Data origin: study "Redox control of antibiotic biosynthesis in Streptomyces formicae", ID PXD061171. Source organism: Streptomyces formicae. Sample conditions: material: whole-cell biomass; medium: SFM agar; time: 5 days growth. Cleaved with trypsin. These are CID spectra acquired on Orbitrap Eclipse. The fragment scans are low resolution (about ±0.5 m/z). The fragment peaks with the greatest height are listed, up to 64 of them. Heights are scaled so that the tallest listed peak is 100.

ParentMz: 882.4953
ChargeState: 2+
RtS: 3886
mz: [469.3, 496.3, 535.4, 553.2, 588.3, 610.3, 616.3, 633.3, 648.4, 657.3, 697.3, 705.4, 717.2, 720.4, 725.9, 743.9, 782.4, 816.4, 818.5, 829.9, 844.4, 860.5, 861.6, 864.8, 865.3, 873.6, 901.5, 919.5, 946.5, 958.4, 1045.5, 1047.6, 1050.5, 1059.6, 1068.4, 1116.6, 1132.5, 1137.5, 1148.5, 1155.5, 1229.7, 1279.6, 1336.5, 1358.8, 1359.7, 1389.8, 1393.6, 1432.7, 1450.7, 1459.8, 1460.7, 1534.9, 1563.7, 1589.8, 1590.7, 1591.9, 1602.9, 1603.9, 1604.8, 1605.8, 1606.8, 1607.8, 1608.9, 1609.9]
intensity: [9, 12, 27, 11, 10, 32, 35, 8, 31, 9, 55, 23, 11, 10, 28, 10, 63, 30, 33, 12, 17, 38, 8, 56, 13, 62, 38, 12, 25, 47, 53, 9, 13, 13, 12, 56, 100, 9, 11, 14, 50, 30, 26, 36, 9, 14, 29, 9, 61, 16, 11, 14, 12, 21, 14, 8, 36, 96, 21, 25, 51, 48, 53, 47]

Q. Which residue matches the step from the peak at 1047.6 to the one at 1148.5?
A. It works out to 100.9, which fits threonine (T) (residue mass 101.0).

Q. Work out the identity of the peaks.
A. 535.4 is b2 | 616.3 is y5 | 648.4 is b3 | 705.4 is b4 | 818.5 is b5 | 873.6 is precursor-18^2 | 919.5 is b6 | 946.5 is y8 | 1047.6 is b7 | 1059.6 is y9 | 1116.6 is y10 | 1148.5 is b8 | 1229.7 is y11 | 1358.8 is y12 | 1359.7 is y12 13C | 1389.8 is b10 | 1589.8 is b12 | 1590.7 is b12 13C

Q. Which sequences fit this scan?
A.
- (+304.21)-TELGLTQTQLAER: 0.99

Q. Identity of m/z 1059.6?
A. For m/z 1059.6, the assignment is y9: the last 9 residues (LTQTQLAER), charge 1+.

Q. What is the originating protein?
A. HTH cro/C1-type domain-containing protein (KY5_3661, A0A291QAF9), residues 46 to 58.

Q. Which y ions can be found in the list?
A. y5, y8, y9, y10, y11 and y12.

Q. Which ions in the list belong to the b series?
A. b2, b3, b4, b5, b6, b7, b8, b10 and b12.